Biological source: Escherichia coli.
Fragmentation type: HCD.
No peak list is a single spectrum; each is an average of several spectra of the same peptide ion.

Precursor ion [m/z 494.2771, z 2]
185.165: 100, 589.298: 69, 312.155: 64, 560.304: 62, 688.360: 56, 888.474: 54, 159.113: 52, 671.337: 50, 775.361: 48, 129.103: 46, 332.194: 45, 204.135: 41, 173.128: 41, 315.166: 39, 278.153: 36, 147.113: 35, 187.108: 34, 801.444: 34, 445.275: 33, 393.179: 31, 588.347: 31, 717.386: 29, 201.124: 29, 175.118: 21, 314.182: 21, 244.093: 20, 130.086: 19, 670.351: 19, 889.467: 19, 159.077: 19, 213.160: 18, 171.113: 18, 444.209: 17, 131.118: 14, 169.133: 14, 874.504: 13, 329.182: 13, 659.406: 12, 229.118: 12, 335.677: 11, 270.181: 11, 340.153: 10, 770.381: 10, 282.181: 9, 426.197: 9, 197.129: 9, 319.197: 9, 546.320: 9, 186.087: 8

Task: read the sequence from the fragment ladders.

The uncharged mass of the precursor at m/z 494.2771 (2+) is 986.540 Da.

y series from the C-terminal end, starting value H2O + H+ (19.018):
y1 147.113: +128.095 = K
y2 204.135: +57.022 = G
y3 332.194: +128.059 = Q
y4 445.275: +113.081 = L/I
y5 560.304: +115.029 = D
y6 688.360: +128.056 = Q
y7 801.444: +113.084 = L/I
y8 888.474: +87.030 = S
From the last y ion up to MH+: 99.07 = V

Matched peptide: VSLQDIQGK. Calculated mass: 986.540 Da. The mass differences alone cannot distinguish L from I.

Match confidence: 99%
Fragment annotation:
- y1-H2O, 129.103
- y1-NH3, 130.086
- y1, 147.113
- a2, 159.113
- SL-CO internal, 173.128
- QG internal, 186.087
- b2, 187.108
- SL internal, 201.124
- y2, 204.135
- DI internal, 229.118
- QD internal, 244.093
- b3-H2O, 282.181
- y3-H2O, 314.182
- y3-NH3, 315.166
- SLQ internal, 329.182
- y3, 332.194
- y6-H2O(2+), 335.677
- SLQD internal, 444.209
- y4, 445.275
- y5, 560.304
- y6-H2O, 670.351
- y6-NH3, 671.337
- y6, 688.360
- y7, 801.444
- y8, 888.474
- y8 isotope, 889.467